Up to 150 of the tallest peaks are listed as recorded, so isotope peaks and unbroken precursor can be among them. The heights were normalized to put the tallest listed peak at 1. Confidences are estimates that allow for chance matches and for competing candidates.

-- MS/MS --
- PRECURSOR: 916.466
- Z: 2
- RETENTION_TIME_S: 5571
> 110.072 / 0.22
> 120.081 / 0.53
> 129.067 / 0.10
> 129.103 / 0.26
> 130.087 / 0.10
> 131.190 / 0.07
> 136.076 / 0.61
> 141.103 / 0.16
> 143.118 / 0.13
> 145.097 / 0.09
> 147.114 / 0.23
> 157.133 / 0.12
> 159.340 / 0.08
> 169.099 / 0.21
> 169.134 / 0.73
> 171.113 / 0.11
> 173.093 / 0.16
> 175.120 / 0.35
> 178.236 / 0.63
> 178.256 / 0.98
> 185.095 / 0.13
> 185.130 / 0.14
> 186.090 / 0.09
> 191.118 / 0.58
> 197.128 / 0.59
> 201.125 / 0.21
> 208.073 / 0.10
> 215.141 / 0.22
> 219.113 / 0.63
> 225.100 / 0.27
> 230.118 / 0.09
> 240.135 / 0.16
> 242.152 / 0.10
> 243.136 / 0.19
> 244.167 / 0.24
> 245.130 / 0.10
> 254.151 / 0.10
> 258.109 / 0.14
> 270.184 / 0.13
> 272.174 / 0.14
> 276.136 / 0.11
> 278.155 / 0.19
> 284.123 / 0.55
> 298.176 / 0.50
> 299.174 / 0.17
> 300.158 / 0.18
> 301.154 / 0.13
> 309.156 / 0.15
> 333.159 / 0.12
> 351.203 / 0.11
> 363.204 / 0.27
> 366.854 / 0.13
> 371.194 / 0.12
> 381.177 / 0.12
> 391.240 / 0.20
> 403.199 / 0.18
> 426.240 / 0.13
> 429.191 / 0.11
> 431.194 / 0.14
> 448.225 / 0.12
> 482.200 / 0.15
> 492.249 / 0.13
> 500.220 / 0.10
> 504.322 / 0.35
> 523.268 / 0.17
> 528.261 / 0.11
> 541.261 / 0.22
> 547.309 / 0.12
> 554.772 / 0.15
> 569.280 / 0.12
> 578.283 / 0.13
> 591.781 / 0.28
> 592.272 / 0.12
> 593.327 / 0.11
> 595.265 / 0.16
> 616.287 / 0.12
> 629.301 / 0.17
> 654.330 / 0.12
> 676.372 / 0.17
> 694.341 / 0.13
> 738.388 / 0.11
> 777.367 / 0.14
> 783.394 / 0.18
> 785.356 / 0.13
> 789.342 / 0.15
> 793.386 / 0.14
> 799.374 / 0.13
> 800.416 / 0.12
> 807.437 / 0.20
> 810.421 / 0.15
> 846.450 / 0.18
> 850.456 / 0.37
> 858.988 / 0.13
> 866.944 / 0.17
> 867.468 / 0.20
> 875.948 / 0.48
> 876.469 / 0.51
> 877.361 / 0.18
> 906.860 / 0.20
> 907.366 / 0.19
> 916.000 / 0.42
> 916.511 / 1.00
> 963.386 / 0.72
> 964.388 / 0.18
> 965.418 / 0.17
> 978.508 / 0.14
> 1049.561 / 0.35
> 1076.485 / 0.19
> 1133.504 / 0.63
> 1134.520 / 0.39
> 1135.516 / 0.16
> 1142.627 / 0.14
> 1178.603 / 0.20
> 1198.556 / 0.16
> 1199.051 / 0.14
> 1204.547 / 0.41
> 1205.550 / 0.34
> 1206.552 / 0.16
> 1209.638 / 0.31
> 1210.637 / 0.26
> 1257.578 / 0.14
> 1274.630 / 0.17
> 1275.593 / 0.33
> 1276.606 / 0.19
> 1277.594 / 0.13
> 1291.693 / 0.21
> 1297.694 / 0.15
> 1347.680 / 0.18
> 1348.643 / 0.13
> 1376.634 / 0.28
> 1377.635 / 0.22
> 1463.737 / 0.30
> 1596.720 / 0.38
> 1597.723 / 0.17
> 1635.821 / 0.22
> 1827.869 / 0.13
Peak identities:
y1 147.114
y2 278.155
y3 391.240
y4 504.322
y8 850.456
y9 978.508
y10 1049.561
y11 1178.603
y12 1291.693
y14 1463.737
y16 1635.821
b2 197.128
b3 298.176
b5 426.240
b6 541.261
b8 783.394
b13 1257.578
y1-H2O 129.103
y1-NH3 130.087
y12-NH3 1274.630
b4-H2O 351.203
a2 169.134
a3 270.184
Peptide candidates: {"PVTAGDLEAQGSMALLMK": "99%"}
PTMs: none | Backbone bonds with an ion: 14 of 17 | Observed mass: 1830.917 Da

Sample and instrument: The sample was taken from Moorella thermoacetica ATCC 39073. The sample: strain: ATCC 39073. Enzyme: trypsin. MS2 spectra: HCD, acquired on Orbitrap Fusion Lumos.